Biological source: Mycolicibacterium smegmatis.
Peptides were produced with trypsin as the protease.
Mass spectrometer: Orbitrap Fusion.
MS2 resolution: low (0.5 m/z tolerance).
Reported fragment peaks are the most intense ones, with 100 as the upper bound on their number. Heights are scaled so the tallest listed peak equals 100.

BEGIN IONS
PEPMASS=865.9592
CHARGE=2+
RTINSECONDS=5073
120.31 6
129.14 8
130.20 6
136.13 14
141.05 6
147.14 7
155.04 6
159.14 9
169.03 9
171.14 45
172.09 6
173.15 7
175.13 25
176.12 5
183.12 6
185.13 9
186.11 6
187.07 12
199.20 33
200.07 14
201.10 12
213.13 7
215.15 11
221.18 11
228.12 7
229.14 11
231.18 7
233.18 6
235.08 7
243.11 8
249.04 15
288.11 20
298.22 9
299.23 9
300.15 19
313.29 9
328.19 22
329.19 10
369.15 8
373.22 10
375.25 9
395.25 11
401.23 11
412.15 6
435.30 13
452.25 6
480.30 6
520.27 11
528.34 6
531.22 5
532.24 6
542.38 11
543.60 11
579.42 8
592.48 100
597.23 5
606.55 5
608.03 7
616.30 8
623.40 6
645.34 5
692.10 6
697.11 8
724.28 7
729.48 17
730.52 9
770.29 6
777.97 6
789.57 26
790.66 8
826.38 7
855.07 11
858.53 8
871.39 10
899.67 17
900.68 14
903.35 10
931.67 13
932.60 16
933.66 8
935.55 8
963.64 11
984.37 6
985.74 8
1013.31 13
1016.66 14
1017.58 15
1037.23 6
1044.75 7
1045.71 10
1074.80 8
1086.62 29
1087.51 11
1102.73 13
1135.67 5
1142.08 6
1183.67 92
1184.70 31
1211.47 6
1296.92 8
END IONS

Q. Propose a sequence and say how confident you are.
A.
#1 FTGELPPAEPIGFTVR (confidence 0.99)

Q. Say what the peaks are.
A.
y11++: 592.48
y11: 1183.67
y11 M+1: 1184.70
y10: 1086.62
y7: 789.57
y1: 175.13
b3-H2O: 288.11
b2: 249.04
b4: 435.30
a5: 520.27
a2: 221.18
y10 M+1: 1087.51
y3: 375.25
y7 M+1: 790.66
y5: 579.42
b2-H2O: 231.18
b5-NH3: 531.22
b6: 645.34

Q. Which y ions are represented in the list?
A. y1, y3, y5, y7, y10 and y11.

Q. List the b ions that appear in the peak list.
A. b2, b4 and b6.

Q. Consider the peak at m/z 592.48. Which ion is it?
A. The peak at m/z 592.48 belongs to y11++, i.e. the last 11 residues (PPAEPIGFTVR), charge 2+.

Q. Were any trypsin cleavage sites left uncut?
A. None.